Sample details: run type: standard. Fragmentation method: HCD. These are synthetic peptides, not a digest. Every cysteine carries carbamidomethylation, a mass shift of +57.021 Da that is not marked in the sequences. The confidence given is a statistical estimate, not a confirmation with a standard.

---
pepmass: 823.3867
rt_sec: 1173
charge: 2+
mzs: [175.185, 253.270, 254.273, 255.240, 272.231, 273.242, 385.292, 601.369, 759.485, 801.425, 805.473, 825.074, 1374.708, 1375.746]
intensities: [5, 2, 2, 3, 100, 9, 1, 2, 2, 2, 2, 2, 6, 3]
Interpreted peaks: nothing assigned
Suggested sequence: LRDSEAEVTEEDPR, 60%